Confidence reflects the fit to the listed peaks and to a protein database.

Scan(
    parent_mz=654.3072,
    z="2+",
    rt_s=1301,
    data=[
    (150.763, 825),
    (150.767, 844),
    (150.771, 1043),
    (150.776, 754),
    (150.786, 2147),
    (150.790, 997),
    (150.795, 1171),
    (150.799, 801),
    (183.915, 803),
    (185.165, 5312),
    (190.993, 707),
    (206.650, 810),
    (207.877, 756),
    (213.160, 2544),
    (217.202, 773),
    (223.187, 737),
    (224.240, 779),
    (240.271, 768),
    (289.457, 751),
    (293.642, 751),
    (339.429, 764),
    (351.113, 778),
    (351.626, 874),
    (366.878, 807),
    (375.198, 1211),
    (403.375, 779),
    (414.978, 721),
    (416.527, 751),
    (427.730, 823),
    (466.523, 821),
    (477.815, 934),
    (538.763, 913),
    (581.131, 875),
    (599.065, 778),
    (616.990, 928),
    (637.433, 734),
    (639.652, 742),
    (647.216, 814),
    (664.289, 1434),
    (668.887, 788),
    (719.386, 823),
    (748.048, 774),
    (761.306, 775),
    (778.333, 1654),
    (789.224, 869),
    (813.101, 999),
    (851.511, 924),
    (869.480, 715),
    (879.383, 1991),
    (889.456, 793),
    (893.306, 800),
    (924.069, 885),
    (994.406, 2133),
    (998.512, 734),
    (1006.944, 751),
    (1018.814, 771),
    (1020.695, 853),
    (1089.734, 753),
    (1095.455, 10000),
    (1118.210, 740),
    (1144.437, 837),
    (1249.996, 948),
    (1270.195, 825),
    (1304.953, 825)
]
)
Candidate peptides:
* IVTDTNSSDAER, probability 99%
Modified residues: none; Theoretical neutral mass: 1306.6001 Da; Mass error: -0.2 ppm; Intensity explained: 37%; Cleavages seen: 6 of 11; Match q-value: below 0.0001; Source protein: Activator of Hsp90 ATPase AHSA1-like N-terminal domain-containing protein (CHLRE_03g199300v5, A0A2K3DZH5); Position in protein: 127-138; Organism: Chlamydomonas reinhardtii; Measured neutral mass: 1306.600 Da; Order not fixed by the main ion series: I1-V2, S7-D9, A10-R12
Fragment annotation:
ion	m/z
y10	1095.46
a2	185.17
b2	213.16
y9	994.41
y8	879.38
y7	778.33
y6	664.29
y3	375.20
y7-NH3	761.31

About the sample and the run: The sample under study is from Chlamydomonas reinhardtii. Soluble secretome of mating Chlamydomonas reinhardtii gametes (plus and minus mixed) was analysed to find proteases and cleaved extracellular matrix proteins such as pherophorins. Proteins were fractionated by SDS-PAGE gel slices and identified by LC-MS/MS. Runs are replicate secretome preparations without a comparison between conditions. The protease here was trypsin. Spectra were acquired on Orbitrap Fusion.